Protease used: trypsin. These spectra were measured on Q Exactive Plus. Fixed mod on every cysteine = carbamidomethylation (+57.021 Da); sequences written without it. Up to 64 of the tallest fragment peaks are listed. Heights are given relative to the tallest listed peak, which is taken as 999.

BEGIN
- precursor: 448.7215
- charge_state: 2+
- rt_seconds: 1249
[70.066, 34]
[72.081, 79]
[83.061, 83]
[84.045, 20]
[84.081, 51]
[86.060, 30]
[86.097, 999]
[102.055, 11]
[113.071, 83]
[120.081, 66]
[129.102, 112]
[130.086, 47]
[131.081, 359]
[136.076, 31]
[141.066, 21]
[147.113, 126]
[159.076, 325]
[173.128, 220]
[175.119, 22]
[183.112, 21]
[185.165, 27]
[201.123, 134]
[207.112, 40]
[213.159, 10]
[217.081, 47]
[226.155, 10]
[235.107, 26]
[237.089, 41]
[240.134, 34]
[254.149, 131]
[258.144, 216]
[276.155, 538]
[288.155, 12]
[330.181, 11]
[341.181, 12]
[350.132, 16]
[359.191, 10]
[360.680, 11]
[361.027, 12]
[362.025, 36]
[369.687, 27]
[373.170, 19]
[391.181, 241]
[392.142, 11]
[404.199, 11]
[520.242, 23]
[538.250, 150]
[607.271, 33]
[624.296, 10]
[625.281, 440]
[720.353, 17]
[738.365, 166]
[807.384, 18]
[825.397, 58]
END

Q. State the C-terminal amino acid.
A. K, that is, lysine.

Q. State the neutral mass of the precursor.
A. The expression (m/z − 1.00728) × 2 evaluates to 895.428 Da.

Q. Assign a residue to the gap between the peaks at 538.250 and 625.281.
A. That is a gap of 87.031, so it matches serine (S) (residue mass 87.032).

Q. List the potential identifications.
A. ISASFN(deam)EK
Match confidence: confident, 99%

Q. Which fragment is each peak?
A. imm. E-H2O = 84.045, imm. K-NH3 = 84.081, imm. L/I = 86.097, imm. E = 102.055, imm. F = 120.081, y1-H2O = 129.102, y1-NH3 = 130.086, int SA-CO = 131.081, int SA-H2O = 141.066, y1 = 147.113, int SA = 159.076, a2 = 173.128, b2-H2O = 183.112, b2 = 201.123, int SF-CO = 207.112, int SF = 235.107, b3-H2O = 254.149, y2-H2O = 258.144, y2 = 276.155, b4-H2O = 341.181, int SFN(deam) = 350.132, b4 = 359.191, y3-H2O = 373.170, y3 = 391.181, int FN(deam)E = 392.142, y4-H2O = 520.242, y4 = 538.250, y5-H2O = 607.271, y5 = 625.281

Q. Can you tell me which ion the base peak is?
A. The peak at m/z 86.097 is assigned to imm. L/I, which represents the immonium ion of leucine or isoleucine.

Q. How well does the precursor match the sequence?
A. The computed m/z is 448.7216; the error is therefore -0.3 ppm.

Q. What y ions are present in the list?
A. y1, y2, y3, y4 and y5.

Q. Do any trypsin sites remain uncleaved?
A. Zero.